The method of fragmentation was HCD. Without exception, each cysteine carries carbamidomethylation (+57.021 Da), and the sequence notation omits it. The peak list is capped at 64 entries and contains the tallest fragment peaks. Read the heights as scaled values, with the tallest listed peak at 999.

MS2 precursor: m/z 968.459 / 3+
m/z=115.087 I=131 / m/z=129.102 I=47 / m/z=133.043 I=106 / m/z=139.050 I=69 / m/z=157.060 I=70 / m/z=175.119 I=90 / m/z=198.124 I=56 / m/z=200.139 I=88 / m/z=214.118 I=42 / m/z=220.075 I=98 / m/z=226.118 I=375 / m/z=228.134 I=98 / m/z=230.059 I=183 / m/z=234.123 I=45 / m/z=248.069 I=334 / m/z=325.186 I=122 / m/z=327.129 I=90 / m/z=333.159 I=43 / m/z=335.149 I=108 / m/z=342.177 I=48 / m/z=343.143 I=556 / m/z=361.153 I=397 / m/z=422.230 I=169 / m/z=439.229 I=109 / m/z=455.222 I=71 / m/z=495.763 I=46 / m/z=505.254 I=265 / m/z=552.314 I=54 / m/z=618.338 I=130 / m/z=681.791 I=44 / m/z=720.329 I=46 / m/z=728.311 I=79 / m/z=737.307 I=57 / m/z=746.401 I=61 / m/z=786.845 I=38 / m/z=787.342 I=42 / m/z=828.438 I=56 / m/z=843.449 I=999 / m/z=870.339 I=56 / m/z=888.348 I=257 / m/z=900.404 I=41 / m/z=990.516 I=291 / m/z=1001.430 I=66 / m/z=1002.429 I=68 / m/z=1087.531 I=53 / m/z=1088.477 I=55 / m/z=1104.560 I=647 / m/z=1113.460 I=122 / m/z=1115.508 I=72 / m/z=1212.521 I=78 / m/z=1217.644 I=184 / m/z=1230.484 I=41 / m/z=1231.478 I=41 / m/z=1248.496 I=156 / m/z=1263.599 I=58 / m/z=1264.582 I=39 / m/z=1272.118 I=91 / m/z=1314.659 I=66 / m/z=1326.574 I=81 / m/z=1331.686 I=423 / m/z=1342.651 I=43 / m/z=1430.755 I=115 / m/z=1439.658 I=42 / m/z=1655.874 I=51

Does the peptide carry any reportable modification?
No, there is none to report.

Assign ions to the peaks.
mz,ion
175.119,y1
335.149,y2
505.254,y4
618.338,y5
746.401,y6
843.449,y7
422.230,y7++
990.516,y8
495.763,y8++
1104.560,y9
1217.644,y10
1331.686,y11
1430.755,y12
1655.874,y14
828.438,y14++
1272.118,y22++
248.069,b2
361.153,b3
1001.430,b9
1248.496,b11
737.307,b13++
786.845,b14++
900.404,b16++
1087.531,y9-NH3
1314.659,y11-NH3
1263.599,y22-NH3++
230.059,b2-H2O
343.143,b3-H2O
1230.484,b11-H2O
1231.478,b11-NH3
133.043,a1
220.075,a2
333.159,a3
198.124,int(PQ-CO)
200.139,int(QV-CO)
214.118,int(VN)
226.118,int(PQ)
228.134,int(QV)
325.186,int(LPN)
327.129,int(PND)
342.177,int(QVN)
439.229,int(PQVN)
455.222,int(PNDK)
552.314,int(PQVNI)
787.342,b14++ isotope
1002.429,b9 isotope

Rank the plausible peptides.
* CSLPNDKEGSCPQVNINFPQLGLCR (high)

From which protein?
WAP four-disulfide core domain protein 2 (WFDC2, Q14508), residues 70 to 94.

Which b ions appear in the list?
b2, b3, b9, b11, b13, b14 and b16.

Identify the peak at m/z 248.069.
The signal at m/z 248.069 corresponds to b2, namely the first 2 residues (CS), charge 1+.